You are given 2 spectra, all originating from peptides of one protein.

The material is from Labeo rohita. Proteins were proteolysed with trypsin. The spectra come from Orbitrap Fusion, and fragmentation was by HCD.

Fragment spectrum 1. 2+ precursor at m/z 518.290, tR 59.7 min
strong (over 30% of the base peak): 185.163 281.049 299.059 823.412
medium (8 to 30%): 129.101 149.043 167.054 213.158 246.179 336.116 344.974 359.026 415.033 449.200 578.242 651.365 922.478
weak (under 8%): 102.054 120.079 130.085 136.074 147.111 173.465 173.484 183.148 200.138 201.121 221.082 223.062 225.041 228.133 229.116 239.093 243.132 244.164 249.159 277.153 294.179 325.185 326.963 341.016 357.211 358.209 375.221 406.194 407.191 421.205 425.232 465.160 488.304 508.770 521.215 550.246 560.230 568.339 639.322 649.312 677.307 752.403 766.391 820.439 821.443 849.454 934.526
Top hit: LVGDYLEVK
Probability correct: 0.99
Explained peaks:
ion	m/z
immonium E	102.054
y1-H2O	129.101
y1-NH3	130.085
immonium Y	136.074
y1	147.111
a2	185.163
internal EV-CO	201.121
b2	213.158
internal EV	229.116
internal LE	243.132
y2	246.179
internal YL-CO	249.159
internal YL	277.153
internal GDY	336.116
y3-H2O	357.211
y3	375.221
internal YLE	406.194
internal GDYL	449.200
y4	488.304
internal DYLE	521.215
y5	651.365
y6	766.391
y7	823.412
y8	922.478

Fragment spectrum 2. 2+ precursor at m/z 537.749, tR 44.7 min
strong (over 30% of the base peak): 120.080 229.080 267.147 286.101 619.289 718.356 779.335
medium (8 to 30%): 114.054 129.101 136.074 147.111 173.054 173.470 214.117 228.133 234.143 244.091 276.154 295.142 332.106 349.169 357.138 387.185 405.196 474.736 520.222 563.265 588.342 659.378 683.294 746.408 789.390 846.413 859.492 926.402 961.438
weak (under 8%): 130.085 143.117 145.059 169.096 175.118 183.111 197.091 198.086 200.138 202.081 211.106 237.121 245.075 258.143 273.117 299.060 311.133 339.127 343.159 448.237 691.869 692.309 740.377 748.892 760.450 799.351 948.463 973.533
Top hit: (ac)-ADGAVVDEEK
Probability correct: 0.99
Explained peaks:
ion	m/z
b1	114.054
y1-H2O	129.101
y1-NH3	130.085
y1	147.111
internal GAV	228.133
b2	229.080
internal DGA	244.091
y2-H2O	258.143
y2	276.154
b3	286.101
b4-H2O	339.127
internal DGAV	343.159
b4	357.138
y3-H2O	387.185
y3	405.196
y4	520.222
y5	619.289
y6	718.356
y7	789.390
y8	846.413
y9	961.438
Likely also present: FFSEDVDSK (2+), giving y2 234.143, b2 295.142, y3 349.169, y4 448.237, y5 563.265, y6 692.309, y7 779.335, y8 926.402

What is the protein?
Lysine--tRNA ligase (H4Q32_000966, A0ABQ8MH29).

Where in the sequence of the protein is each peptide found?
ADGAVVDEEK (2-11), LVGDYLEVK (470-478).

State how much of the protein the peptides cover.
Covered residues: 19/612 (3%).